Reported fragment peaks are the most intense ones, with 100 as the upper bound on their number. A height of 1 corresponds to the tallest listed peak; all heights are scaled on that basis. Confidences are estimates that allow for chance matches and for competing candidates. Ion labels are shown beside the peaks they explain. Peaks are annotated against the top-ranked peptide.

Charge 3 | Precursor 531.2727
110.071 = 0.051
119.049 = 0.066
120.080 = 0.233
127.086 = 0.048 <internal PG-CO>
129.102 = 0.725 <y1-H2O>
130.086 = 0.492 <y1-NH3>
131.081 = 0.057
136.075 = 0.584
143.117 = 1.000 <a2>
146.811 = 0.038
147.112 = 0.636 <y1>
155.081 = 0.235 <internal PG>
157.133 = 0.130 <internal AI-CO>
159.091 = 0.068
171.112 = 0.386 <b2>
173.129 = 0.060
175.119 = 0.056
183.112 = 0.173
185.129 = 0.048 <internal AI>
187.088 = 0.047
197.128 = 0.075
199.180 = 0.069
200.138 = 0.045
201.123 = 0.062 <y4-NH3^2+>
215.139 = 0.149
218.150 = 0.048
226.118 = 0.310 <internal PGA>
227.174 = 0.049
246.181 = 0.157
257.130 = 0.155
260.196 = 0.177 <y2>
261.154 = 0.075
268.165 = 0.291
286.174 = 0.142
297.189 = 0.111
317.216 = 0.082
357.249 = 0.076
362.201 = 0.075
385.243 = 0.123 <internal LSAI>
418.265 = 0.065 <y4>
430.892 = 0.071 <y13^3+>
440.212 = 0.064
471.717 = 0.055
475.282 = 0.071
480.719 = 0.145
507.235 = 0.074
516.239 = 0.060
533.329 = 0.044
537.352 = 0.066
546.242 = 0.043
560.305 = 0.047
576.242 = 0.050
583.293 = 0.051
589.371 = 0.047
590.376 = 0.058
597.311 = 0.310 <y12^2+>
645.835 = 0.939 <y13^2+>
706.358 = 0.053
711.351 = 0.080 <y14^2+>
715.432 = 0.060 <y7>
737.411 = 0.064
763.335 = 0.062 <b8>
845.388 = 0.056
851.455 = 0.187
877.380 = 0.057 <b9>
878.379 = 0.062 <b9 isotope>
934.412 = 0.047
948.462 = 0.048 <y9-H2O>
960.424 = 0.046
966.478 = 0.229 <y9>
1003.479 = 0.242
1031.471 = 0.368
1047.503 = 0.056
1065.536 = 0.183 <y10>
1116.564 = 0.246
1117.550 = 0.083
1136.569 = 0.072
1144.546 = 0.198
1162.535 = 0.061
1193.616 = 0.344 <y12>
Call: GLMPGAVDNPSLSAIK and a sodium ion in place of a proton (+21.982 Da), position not fixed by the fragments [0.90]
From protein: Endolytic murein transglycosylase (mltG, A0AAX1K374)
Location: 576-591
Species: Streptococcus mutans

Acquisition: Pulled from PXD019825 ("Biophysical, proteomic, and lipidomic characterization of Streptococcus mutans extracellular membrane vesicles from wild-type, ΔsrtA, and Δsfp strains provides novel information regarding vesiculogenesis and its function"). Sampled organism(s): Streptococcus mutans serotype C. Experimental condition: material: cytoplasmic membrane; medium: Terleckyj defined medium; genotype: srtA deletion. The peptides come from proteins digested with trypsin. MS instrument: Q Exactive HF.